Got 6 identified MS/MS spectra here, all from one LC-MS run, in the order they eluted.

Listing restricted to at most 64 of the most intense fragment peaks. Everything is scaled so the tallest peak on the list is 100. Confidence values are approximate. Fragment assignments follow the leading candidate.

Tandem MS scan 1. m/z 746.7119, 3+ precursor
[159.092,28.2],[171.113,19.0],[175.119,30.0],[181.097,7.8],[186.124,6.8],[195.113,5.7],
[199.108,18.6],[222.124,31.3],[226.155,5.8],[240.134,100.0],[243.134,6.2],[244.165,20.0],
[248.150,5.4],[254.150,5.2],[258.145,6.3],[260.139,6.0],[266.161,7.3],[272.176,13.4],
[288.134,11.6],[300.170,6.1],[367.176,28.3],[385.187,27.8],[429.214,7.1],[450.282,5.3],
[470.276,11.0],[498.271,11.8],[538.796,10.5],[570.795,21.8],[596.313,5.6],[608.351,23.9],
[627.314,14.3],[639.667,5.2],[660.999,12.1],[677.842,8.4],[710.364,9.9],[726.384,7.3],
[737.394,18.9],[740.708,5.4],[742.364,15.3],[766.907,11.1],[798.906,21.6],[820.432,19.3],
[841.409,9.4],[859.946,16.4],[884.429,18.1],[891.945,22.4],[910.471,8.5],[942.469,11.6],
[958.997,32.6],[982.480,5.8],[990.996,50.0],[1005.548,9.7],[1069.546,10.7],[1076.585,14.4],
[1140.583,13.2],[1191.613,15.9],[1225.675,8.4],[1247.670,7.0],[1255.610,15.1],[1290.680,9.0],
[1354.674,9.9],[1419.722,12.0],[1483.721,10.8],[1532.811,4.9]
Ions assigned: 159.09: imm W | 171.11: int PT-28 | 175.12: y1 | 181.10: int PT-18 | 186.12: int GK | 199.11: int PT | 226.16: int KP | 240.13: b2-18 | 243.13: int IE | 258.15: b2 | 260.14: int TW-28 | 272.18: int WI-28 | 288.13: int TW | 300.17: int WI | 367.18: int PTW-18 | 385.19: int PTW | 429.21: int WIE | 450.28: y3 | 498.27: int PTWI | 538.80: y10-64^2+ | 570.80: y10^2+ | 608.35: y5 | 627.31: int PTWIE | 661.00: y17^3+ | 710.36: y13-64^2+ | 726.38: int PTWIEV | 737.39: y6 | 740.71: precursor-18^3+ | 742.36: y13^2+ | 766.91: y14-64^2+ | 798.91: y14^2+ | 820.43: y7-64 | 859.95: y15-64^2+ | 884.43: y7 | 891.95: y15^2+ | 910.47: y16-64^2+ | 942.47: y16^2+ | 959.00: y17-64^2+ | 982.48: y17-17^2+ | 991.00: y17^2+ | 1005.55: y9-64 | 1069.55: y9 | 1076.59: y10-64 | 1140.58: y10 | 1191.61: y11-64 | 1255.61: y11 | 1290.68: y12-64 | 1419.72: y13-64 | 1483.72: y13 | 1532.81: y14-64
Shortlist:
1. EKPTWIEVDAGKM(ox)EGTFKR (near certain, 99%)
Intensity explained: 85%; Bonds covered: 13 of 18; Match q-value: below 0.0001; Protein match: Small ribosomal subunit protein uS4 (rpsD, B6EPU8); Neutral mass: 2237.114 Da

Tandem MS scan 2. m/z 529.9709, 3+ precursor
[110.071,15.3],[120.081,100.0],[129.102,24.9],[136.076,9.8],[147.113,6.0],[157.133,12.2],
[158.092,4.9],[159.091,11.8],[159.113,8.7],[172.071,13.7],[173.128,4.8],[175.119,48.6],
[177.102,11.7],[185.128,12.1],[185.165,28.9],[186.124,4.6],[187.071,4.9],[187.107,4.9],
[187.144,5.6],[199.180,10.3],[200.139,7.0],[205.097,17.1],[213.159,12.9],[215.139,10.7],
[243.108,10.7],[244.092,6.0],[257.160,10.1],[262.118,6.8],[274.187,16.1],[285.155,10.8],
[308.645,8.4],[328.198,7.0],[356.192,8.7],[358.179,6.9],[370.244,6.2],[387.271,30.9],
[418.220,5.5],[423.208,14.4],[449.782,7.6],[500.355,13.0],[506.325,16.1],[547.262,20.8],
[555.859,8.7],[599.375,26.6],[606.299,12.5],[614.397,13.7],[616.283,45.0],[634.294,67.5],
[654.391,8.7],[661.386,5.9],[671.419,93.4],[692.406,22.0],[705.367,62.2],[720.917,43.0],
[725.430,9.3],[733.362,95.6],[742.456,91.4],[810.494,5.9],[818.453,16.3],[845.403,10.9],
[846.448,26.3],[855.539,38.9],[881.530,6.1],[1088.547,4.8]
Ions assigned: 120.08: imm F | 157.13: int LA-28 | 158.09: y1-17 | 159.11: int SV-28 | 172.07: int GN | 175.12: y1 | 177.10: int FG-28 | 185.13: int LA | 185.17: int VL-28 | 187.07: int GE | 187.11: int SV | 205.10: int FG | 213.16: int VL | 243.11: int AGN | 244.09: int GGE | 257.16: y2-17 | 262.12: int FGG | 274.19: y2 | 285.16: int GNI | 308.65: b6-18^2+ | 356.19: int LAGN | 358.18: b7-18^2+ | 370.24: y3-17 | 387.27: y3 | 418.22: b4 | 500.36: y4 | 547.26: b5 | 606.30: a6 | 614.40: y5 | 616.28: b6-18 | 634.29: b6 | 654.39: y6-17 | 671.42: y6 | 705.37: a7 | 725.43: y7-17 | 733.36: b7 | 742.46: y7 | 818.45: a8 | 846.45: b8 | 855.54: y8 | 1088.55: b11
Shortlist:
1. RFGGESVLAGNIIVR (near certain, 99%)
Intensity explained: 78%; Bonds covered: 11 of 14; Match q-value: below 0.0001; Protein match: Large ribosomal subunit protein bL27 (rpmA, B6EL42); Neutral mass: 1586.891 Da

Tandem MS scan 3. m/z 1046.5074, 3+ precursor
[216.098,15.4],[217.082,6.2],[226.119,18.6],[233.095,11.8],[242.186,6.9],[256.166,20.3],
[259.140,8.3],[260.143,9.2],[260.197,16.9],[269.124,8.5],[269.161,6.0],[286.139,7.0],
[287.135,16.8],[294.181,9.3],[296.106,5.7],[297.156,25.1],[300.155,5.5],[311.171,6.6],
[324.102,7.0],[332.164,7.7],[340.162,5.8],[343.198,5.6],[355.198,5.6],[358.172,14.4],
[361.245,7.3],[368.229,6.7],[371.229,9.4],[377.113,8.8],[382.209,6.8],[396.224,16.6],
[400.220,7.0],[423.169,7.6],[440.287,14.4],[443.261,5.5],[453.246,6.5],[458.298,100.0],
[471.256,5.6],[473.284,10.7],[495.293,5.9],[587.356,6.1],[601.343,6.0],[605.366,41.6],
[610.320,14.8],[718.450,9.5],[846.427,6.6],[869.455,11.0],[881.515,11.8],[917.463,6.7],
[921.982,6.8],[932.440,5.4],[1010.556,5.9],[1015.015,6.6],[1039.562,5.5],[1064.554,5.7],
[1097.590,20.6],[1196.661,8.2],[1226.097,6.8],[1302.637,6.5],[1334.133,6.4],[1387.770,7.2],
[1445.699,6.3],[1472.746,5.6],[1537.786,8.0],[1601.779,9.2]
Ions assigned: 216.10: int ASG | 217.08: int SE | 242.19: y2-18 | 256.17: b3 | 260.20: y2 | 286.14: int VAD | 287.14: int ASGA | 294.18: y5-18^2+ | 296.11: int C(cam)Y-28 | 300.16: int ADL | 324.10: int C(cam)Y | 343.20: b4 | 361.25: y3 | 371.23: int LKE | 377.11: int SEC(cam) | 382.21: b5-18 | 400.22: b5 | 423.17: int C(cam)YV | 440.29: y4-18 | 443.26: a6 | 453.25: b6-18 | 458.30: y4 | 471.26: b6 | 587.36: y5-18 | 605.37: y5 | 718.45: y6 | 881.52: y7 | 921.98: y15^2+ | 1010.56: y8 | 1015.02: y17^2+ | 1064.55: y18^2+ | 1097.59: y9 | 1196.66: y10 | 1226.10: y20^2+ | 1334.13: y22^2+ | 1472.75: y12 | 1537.79: y13-64 | 1601.78: y13
Shortlist:
1. AIASGASEC(cam)YVADLKEEM(ox)VSEYIFPTLK (near certain, 99%)
Intensity explained: 65%; Bonds covered: 19 of 27; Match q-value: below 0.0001; Protein match: Argininosuccinate synthase (argG, B6EMN8); Neutral mass: 3136.500 Da

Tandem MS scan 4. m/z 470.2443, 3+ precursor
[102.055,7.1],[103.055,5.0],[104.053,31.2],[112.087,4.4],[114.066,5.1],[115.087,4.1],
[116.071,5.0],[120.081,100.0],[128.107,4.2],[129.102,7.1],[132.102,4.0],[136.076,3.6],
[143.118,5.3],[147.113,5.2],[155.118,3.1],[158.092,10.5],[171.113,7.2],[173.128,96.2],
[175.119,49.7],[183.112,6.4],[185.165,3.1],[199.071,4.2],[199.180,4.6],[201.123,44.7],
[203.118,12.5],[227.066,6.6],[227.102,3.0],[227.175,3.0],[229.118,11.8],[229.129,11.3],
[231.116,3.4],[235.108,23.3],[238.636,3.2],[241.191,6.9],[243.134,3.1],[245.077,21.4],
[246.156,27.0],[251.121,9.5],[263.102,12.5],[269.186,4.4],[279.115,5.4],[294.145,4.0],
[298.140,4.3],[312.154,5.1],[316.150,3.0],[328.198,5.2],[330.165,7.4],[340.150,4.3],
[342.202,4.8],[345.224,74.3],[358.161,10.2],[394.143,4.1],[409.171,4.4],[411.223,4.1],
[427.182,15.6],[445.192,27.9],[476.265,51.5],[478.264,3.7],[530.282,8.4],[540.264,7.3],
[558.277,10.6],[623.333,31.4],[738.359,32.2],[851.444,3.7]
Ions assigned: 102.06: imm E | 104.05: imm M | 112.09: imm R-17 | 120.08: imm F | 143.12: int VA-28 | 158.09: y1-17 | 171.11: int VA | 173.13: a2 | 175.12: y1 | 183.11: b2-18 | 199.18: int LI-28 | 201.12: b2 | 227.07: int ED-18 | 227.18: int LI | 229.12: int DL | 229.13: y2-17 | 231.12: int MV | 235.11: int DF-28 | 238.64: y4^2+ | 243.13: int IE | 245.08: int ED | 246.16: y2 | 251.12: int FM-28 | 263.10: int DF | 279.12: int FM | 312.15: b3-18 | 328.20: y3-17 | 330.17: b3 | 340.15: int IED-18 | 342.20: int DLI | 345.22: y3 | 358.16: int IED | 394.14: int DFM | 427.18: b4-18 | 445.19: b4 | 476.27: y4 | 530.28: a5 | 540.26: b5-18 | 558.28: b5 | 623.33: y5 | 738.36: y6 | 851.44: y7
Shortlist:
1. SIEDLIDFMVAR (near certain, 99%)
Intensity explained: 89%; Bonds covered: 10 of 11; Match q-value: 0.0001; Protein match: Flavin prenyltransferase UbiX (ubiX, B6EPV5); Neutral mass: 1407.711 Da

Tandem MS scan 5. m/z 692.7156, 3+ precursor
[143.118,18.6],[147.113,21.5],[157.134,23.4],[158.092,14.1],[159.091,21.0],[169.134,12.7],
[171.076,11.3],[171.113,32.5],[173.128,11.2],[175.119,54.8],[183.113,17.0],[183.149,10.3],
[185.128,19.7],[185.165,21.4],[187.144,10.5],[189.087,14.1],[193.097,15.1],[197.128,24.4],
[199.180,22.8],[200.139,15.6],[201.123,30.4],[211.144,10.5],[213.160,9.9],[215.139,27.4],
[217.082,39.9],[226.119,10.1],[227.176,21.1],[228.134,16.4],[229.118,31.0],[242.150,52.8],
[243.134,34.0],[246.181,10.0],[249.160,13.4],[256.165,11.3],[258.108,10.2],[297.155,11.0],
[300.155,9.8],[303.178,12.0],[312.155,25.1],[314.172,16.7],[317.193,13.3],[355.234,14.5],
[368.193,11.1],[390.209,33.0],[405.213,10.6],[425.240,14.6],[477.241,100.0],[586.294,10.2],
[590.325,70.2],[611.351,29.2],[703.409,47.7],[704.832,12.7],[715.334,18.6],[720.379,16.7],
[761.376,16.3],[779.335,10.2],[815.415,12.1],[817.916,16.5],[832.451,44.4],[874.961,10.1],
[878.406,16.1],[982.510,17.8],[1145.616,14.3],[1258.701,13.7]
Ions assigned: 158.09: y1-17 | 175.12: y1 | 242.15: b3 | 303.18: y2 | 314.17: int IEA | 390.21: y3 | 405.21: b4 | 477.24: y4 | 590.33: y5 | 703.41: y6 | 832.45: y7 | 1145.62: y10 | 1258.70: y11
Shortlist:
1. GALYLNSVIEALEILSSQR (near certain, 99%)
Intensity explained: 35%; Bonds covered: 11 of 18; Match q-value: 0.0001; Protein match: HTH-type transcriptional regulator, LysR family (VSAL_I1252, B6EJZ0); Neutral mass: 2075.125 Da

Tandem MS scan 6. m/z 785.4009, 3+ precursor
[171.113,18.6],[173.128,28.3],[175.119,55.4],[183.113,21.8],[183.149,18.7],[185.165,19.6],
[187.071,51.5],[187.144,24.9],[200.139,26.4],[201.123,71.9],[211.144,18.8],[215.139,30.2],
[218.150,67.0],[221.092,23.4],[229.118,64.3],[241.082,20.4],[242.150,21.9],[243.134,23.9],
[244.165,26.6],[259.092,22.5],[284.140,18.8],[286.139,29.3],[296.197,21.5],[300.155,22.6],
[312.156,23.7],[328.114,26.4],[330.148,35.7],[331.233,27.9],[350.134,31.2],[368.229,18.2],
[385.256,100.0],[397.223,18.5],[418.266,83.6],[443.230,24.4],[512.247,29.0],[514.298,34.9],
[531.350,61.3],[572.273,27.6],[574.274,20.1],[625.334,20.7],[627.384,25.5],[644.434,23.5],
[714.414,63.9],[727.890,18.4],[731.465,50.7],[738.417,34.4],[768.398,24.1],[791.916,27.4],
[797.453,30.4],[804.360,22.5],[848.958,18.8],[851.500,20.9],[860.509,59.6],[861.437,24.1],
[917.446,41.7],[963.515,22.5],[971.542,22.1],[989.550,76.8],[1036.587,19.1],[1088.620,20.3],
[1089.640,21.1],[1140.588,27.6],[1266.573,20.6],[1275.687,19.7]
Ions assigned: 200.14: y2-18 | 201.12: y2-17 | 218.15: y2 | 286.14: int GEV | 330.15: b3 | 331.23: y3 | 350.13: int YGE | 418.27: y4 | 443.23: int PTMI | 531.35: y5 | 572.27: int PTMIE | 574.27: b5 | 644.43: y6 | 731.47: y7 | 804.36: b7 | 860.51: y8 | 917.45: b8 | 971.54: y9-18 | 989.55: y9 | 1088.62: y10 | 1266.57: b11
Shortlist:
1. MPTMIETLYGEVEESILSIAK (near certain, 99%)
Intensity explained: 41%; Bonds covered: 13 of 20; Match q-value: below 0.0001; Protein match: 3-deoxy-D-manno-octulosonate 8-phosphate phosphatase KdsC (kdsC, B6EMA6); Neutral mass: 2353.181 Da

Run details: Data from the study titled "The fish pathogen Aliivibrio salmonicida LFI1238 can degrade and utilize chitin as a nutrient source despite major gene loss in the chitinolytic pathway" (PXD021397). Sample: Aliivibrio salmonicida LFI1238. Recorded for this sample: strain: LFI1238; medium: minimal medium with 1% beta-chitin as sole carbon source; time: mid-exponential phase. The digest was prepared with trypsin. Peptides were fragmented with HCD and the spectra were recorded on Q Exactive.